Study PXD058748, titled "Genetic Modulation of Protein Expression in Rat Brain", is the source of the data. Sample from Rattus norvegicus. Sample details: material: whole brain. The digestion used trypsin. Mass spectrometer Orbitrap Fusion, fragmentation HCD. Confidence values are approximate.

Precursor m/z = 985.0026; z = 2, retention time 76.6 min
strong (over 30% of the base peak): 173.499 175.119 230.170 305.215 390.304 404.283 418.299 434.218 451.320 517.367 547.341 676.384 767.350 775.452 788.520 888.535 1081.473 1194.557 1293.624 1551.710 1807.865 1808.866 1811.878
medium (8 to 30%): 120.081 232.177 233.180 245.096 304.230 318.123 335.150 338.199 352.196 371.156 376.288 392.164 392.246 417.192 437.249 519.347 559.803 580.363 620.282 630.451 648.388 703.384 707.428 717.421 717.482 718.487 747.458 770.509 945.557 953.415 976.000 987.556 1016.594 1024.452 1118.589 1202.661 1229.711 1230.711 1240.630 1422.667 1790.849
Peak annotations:
mz,ion
120.081,imm. F
175.119,y1
305.215,tag ion
318.123,y2-NH3
335.150,y2
390.304,a1
417.192,y3-NH3
418.299,b1
434.218,y3
519.347,a2
547.341,b2
620.282,y5
648.388,a3
676.384,b3
747.458,a4
767.350,y6
775.452,b4
888.535,b5
945.557,b6
953.415,y8
976.000,parent-H2O 2+
1016.594,b7
1024.452,y9
1081.473,y10
1194.557,y11
1202.661,b9
1293.624,y12
1422.667,y13
1551.710,y14
Proposed peptides:
#1 (tmtpro)-IEEVIGAGEFGEVC(cam)R: 0.99
Modified residues: a TMTpro tag on the N-terminus and carbamidomethylation on C14 | Error: -2.1 ppm | Share of listed intensity explained: 55% | Measured neutral mass: 1967.991 Da